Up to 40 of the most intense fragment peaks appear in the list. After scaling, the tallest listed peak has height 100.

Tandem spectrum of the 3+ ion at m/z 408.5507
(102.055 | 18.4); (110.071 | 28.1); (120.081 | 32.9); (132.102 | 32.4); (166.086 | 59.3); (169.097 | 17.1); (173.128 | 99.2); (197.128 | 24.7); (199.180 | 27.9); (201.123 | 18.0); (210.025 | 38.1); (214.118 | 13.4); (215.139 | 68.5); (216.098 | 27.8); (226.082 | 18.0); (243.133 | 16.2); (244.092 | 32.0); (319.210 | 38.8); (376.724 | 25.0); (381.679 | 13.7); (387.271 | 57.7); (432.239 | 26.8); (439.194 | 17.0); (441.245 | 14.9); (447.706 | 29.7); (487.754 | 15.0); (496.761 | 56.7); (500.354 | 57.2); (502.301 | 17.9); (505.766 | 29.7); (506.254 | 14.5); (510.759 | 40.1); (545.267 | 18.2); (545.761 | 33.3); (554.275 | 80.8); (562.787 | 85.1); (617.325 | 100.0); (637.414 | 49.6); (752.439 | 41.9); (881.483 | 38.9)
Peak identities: y1 132.102 | y3 387.271 | y4 500.354 | y5 637.414 | y5^2 319.210 | y6 752.439 | y6^2 376.724 | y7 881.483 | y7^2 441.245 | y8^2 505.766 | y9^2 562.787 | b2 214.118 | y7-18^2 432.239 | y8-18^2 496.761 | y9-17^2 554.275 | int. NE-28 216.098 | int. NE-18 226.082 | int. NE 244.092 | E immonium 102.055 | H immonium 110.071
Possible sequences:
1) VNEEDHLRVI	99%
Modifications: none
Theoretical neutral mass: 1222.6306 Da
Error: -0.3 ppm
Explained intensity: 52%
Bonds covered: 8 of 9
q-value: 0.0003
Observed mass: 1222.630 Da
Specificity: one end was not made by the enzyme

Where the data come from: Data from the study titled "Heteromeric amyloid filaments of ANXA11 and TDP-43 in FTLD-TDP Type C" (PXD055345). Origin (species): Homo sapiens. Experimental condition: material: prefrontal cortex, sarkosyl-insoluble filament extract; clinical group: FTLD-TDP type C; extract: sarkosyl-insoluble, chymotrypsin digest; fraction: 1. The peptides come from proteins digested with chymotrypsin. The peptide ions were fragmented by HCD; the mass spectrometer was Q Exactive Plus.